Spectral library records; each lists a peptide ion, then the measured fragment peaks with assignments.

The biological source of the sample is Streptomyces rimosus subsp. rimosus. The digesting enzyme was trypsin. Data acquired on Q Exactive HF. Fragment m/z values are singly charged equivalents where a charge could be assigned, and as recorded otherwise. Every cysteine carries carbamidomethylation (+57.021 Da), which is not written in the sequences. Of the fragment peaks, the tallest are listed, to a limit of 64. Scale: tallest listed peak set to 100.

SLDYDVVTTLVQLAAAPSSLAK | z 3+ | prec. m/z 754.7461
173.129 63 a2
185.093 5 internal PS
185.129 5 internal LA
201.124 30 b2
213.160 6 internal LV
214.155 5 internal QL-CO
215.140 4 internal TL
218.151 6 y2
228.135 12 internal VQ
242.151 5 internal QL
251.103 8 internal DY-CO
254.113 5
279.098 7 internal DY
284.162 5
296.159 5
298.177 8
316.152 29 b3
331.235 4 y3
341.220 4 internal LVQ
367.198 10
378.168 4 internal YDV
385.209 7 internal PSSL
394.126 17 internal DYD
415.263 6
418.268 8 y4
428.251 6
438.235 7
456.247 11 internal PSSLA
493.195 8 internal DYDV
509.274 5
527.285 8
576.232 12 b5-H2O
584.346 6 y6-H2O
592.261 6
594.242 12 b5
598.320 6
602.353 100 y6
669.358 4
673.391 49 y7
675.300 12 b6-H2O
693.308 19 b6
744.428 75 y8
758.334 5
774.369 8 b7-H2O
776.352 7
792.380 13 b7
815.464 90 y9
871.427 5
889.430 9
893.426 5 b8
907.444 4
928.549 45 y10
958.457 26
961.488 5
976.468 18 b9-H2O
1006.512 5
1038.603 7 y11-H2O
1039.583 22 y11-NH3
1056.608 23 y11
1071.537 6
1085.520 5
1089.551 20 b10-H2O
1107.564 5 b10
1155.679 13 y12
ID confidence: 99%